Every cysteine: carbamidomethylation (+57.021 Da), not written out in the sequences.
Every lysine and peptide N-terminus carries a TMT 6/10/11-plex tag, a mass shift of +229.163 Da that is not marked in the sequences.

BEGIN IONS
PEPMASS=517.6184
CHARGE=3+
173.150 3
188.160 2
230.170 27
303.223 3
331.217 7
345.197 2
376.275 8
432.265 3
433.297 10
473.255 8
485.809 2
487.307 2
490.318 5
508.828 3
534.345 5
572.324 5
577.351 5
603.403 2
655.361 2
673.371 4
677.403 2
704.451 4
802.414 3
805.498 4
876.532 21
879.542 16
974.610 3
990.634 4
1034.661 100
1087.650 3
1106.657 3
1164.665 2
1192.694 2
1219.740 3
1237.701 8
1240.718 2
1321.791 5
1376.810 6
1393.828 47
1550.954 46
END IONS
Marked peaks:
- y1 +K, 376.275
- y2 +G, 433.297
- y3 +T, 534.345
- b1 +D, 345.197
- b2 +Q, 473.255
- b3 +V, 572.324
- b4 +T, 673.371
- b5 +E, 802.414
- b4-18, 655.361
- whole tag, 230.170
Hits:
#1 DQVTENTTGK [highly likely]
Modifications: only the fixed ones
Calculated mass: 1549.8353 Da
Precursor mass error: -1.3 ppm
Explained intensity: 19%
Cleavages seen: 8 of 9
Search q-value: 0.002
Species: Homo sapiens
Cleavage: one end was not made by the enzyme

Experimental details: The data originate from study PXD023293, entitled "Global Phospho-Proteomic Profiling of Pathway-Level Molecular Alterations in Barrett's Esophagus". The sample was taken from Homo sapiens. Sample conditions: material: esophageal biopsy; multiplexed: Barrett's esophagus, paired adjacent normal and non-Barrett's control biopsies. Proteolysis: trypsin. The instrument in this experiment was Q Exactive HF-X. Fragment peaks have been charge-reduced to 1+ wherever their charge could be determined.